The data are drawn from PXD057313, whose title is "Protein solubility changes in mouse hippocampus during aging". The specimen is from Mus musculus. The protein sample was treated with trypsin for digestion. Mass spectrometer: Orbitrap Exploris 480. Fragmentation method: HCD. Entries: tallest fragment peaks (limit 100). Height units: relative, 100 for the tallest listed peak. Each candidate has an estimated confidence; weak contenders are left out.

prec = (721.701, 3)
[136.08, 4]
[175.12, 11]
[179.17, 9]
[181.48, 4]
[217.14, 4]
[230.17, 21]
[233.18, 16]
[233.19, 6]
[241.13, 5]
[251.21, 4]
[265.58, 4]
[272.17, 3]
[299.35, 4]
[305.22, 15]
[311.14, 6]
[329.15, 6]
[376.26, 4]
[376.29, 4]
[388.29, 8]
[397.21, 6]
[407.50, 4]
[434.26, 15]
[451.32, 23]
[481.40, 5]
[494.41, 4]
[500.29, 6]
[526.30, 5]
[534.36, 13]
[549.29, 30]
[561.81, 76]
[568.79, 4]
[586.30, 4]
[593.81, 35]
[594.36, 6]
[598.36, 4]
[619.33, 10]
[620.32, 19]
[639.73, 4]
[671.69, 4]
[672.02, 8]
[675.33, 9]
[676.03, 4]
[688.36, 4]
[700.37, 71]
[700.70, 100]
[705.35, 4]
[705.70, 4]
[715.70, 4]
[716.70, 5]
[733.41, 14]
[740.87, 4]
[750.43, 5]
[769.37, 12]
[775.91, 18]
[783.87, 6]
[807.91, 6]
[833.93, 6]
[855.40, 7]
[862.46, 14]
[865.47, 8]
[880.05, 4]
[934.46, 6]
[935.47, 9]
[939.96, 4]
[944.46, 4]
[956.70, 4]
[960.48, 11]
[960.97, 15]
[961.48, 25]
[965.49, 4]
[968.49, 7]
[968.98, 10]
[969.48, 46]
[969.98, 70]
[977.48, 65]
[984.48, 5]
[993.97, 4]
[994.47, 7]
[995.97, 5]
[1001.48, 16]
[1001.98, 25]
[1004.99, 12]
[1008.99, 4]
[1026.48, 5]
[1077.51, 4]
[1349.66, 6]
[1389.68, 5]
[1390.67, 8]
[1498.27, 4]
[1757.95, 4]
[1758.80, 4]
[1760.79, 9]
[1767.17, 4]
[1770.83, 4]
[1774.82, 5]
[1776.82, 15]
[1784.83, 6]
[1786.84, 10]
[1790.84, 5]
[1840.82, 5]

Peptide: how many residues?
13 residues.

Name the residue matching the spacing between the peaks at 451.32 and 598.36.
gap=147.04; residue=methionine (M) with oxidation; residue mass=147.04

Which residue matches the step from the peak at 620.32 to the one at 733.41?
The residue mass of leucine or isoleucine (L/I) is 113.08, which matches the gap of 113.09.

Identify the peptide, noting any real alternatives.
(tmtpro)-EDALEDTRDSEM(ox)K(tmtpro)
Conf.: high, 99%

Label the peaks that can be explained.
305.22: tag ion | 434.26: b1 | 451.32: y1 | 534.36: y2-CH4SO | 549.29: b2 | 561.81: y7-CH4SO^2 | 593.81: y7^2 | 598.36: y2 | 620.32: b3 | 675.33: b9^2 | 700.37: prec-CH4SO^3 | 700.70: prec-CH4SO^3+i | 715.70: prec-H2O^3 | 733.41: b4 | 750.43: y4-CH4SO | 775.91: y11-CH4SO^2 | 807.91: y11^2 | 862.46: b5 | 865.47: y5-CH4SO | 977.48: b6 | 1349.66: b9

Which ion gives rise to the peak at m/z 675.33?
That's b9^2 at m/z 675.33, in other words the first 9 residues (EDALEDTRD), charge 2+.

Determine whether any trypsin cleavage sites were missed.
Missed cleavages: 1; C-terminal to R8.

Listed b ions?
b1, b2, b3, b4, b5, b6 and b9.